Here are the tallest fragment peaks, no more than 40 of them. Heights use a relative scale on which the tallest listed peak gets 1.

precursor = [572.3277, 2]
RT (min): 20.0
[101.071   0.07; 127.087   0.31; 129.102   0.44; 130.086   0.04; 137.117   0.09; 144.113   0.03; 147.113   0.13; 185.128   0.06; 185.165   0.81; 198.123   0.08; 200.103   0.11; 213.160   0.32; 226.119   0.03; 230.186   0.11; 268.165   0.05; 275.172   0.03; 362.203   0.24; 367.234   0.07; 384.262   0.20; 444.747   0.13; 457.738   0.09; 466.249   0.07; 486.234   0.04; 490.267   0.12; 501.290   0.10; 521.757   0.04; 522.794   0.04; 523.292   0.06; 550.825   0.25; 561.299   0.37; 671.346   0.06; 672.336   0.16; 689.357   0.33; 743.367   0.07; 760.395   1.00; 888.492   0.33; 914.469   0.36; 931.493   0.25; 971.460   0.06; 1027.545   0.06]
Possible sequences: {"[Carbamyl]-VLKAQAQSQK": "95%"}
Modified residues: carbamylation on the N-terminus; Theoretical neutral mass: 1142.6408 Da; Mass error: +0.1 ppm; Share of listed intensity explained: 56%; Backbone bonds with an ion: 9 of 9; Measured neutral mass: 1142.641 Da; Residues the ladder does not order: none
Interpreted peaks:
mz,ion
147.113,y1
275.172,y2
362.203,y3
490.267,y4
561.299,y5
689.357,y6
760.395,y7
888.492,y8
444.747,y8 2+
501.290,y9 2+
384.262,b3
129.102,y1-H2O
130.086,y1-NH3
671.346,y6-H2O
672.336,y6-NH3
743.367,y7-NH3
367.234,b3-NH3
200.103,AQ internal
101.071,imm(Q)

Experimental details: The analysed material came from Homo sapiens. Sample details: material: UPS1 protein standard spike-in; dose: 100 fmol UPS1; method: Q Exactive shotgun LC-MS/MS. Protein digestion was performed with trypsin. Fragmented using HCD.